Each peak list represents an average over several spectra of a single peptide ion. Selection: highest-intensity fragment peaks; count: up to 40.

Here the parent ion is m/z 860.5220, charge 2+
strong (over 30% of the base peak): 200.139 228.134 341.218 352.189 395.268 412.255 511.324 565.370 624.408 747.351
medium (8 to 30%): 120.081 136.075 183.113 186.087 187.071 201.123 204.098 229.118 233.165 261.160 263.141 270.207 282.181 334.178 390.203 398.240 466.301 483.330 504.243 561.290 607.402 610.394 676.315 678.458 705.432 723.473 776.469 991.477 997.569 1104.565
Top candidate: NILAVIVPALLVAGTANA - 90%
Formula: C79H138N20O22 | Order not fixed by the main ion series: N1-I2, P8-V12, A13-A16, N17-A18
Explained peaks:
* 186.087 = y2-H2O
* 187.071 = y2-NH3
* 200.139 = a2
* 204.098 = y2
* 228.134 = b2
* 282.181 = internal PAL
* 341.218 = b3
* 395.268 = internal PALL
* 412.255 = b4
* 483.330 = a5
* 504.243 = y6
* 511.324 = b5
* 565.370 = internal PALLVA
* 624.408 = b6
* 723.473 = b7
* 997.569 = y11

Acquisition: The biological source of the sample is Escherichia coli. Ion dissociation was performed by HCD.